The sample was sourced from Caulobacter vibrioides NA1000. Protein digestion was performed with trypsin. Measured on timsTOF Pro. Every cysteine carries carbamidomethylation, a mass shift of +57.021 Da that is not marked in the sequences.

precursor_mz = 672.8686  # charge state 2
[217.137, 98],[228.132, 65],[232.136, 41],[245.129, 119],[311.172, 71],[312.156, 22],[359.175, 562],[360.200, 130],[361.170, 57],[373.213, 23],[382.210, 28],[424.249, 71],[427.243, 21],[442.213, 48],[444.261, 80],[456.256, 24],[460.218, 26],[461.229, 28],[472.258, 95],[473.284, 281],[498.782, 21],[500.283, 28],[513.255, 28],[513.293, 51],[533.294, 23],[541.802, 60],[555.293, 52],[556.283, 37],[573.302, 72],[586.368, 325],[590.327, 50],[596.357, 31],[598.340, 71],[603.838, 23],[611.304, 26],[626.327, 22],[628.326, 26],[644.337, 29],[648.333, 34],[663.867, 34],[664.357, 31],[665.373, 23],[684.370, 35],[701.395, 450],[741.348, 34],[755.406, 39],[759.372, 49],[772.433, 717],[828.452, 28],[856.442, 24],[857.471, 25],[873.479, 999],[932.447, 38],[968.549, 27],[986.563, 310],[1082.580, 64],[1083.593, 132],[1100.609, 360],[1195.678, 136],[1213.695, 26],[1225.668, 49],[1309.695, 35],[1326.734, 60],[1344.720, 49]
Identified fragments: 217.137 [a2], 245.129 [b2], 359.175 [b3], 360.200 [y3], 444.261 [a4], 456.256 [y4-NH3], 472.258 [b4], 473.284 [y4], 541.802 [y10-H2O++], 555.293 [b5-H2O], 556.283 [b5-NH3], 573.302 [b5], 586.368 [y5], 598.340 [y11-H2O++], 626.327 [b6-H2O], 644.337 [b6], 663.867 [p-H2O++], 664.357 [p-NH3++], 684.370 [y6-NH3], 701.395 [y6], 755.406 [y7-NH3], 759.372 [b7], 772.433 [y7], 856.442 [y8-NH3], 873.479 [y8], 968.549 [y9-H2O], 986.563 [y9], 1083.593 [y10-NH3], 1100.609 [y10], 1195.678 [y11-H2O], 1213.695 [y11]
Ranked matches:
  MLNLTADILQGR (confidence 99%)
PTMs: none; Molecular formula: C57H101N17O18S; Error: -0.4 ppm; Share of listed intensity explained: 81%; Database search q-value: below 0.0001; Taxon: Caulobacter vibrioides; Measured neutral mass: 1343.723 Da